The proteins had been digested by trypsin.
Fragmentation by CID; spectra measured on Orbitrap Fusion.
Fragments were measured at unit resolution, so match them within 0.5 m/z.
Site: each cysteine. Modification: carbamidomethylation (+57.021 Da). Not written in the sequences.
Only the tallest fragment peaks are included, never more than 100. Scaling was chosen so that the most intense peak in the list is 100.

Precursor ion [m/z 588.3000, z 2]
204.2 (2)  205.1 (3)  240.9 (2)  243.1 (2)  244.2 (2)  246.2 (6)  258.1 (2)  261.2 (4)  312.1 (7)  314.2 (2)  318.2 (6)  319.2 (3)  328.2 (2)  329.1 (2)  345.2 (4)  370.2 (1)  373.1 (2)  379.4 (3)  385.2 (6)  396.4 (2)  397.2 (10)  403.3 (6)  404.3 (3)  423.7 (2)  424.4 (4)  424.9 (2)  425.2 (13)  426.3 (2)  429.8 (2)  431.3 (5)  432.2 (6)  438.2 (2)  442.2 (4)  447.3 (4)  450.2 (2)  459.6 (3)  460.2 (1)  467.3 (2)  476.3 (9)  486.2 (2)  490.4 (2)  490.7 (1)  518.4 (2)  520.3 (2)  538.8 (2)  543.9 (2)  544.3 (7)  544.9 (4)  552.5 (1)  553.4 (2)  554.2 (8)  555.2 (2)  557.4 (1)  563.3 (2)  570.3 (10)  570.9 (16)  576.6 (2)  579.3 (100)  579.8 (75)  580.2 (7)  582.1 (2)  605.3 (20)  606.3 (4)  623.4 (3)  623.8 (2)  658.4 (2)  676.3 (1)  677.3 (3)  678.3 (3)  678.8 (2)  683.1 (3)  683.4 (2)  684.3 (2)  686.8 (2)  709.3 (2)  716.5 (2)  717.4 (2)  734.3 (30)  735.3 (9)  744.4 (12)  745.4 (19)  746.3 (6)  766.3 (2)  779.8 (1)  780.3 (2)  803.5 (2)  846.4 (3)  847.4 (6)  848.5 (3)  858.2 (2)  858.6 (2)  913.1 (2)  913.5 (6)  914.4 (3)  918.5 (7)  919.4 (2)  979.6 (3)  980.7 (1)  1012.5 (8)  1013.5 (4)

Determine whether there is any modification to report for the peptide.
No modification to report.

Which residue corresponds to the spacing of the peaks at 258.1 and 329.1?
Peak-to-peak difference 71.0; matches alanine (A), residue mass 71.0.

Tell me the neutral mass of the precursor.
1174.585 Da. Working: subtract the proton mass 1.00728 from the m/z, then multiply by 2.

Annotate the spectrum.
ion	m/z
y2 +VK	246.2
y3 +V	345.2
y4 +M	476.3
y5 +E	605.3
y6 +E	734.3
y7 +L	847.4
y8 +A	918.5
b2 +QE	258.1
b3 +A	329.1
b4 +L	442.2
b3-NH3	312.1
b4-NH3	425.2
b5-NH3	554.2
b8-NH3	913.5
b9-NH3	1012.5
parent-H2O^2	579.3
b4-NH3 isotope	426.3
b5-NH3 isotope	555.2
y5 isotope	606.3
y6 isotope	735.3
y7 isotope	848.5
b8-NH3 isotope	914.4
y8 isotope	919.4
b9-NH3 isotope	1013.5

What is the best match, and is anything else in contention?
QEALEEMVVK (secure, 99%)

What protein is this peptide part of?
Thioredoxin domain-containing protein (AB1Y20_005354, A0AB34J414), residues 187 to 196.

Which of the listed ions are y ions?
y2, y3, y4, y5, y6, y7 and y8.

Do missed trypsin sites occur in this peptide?
Missed sites: 0.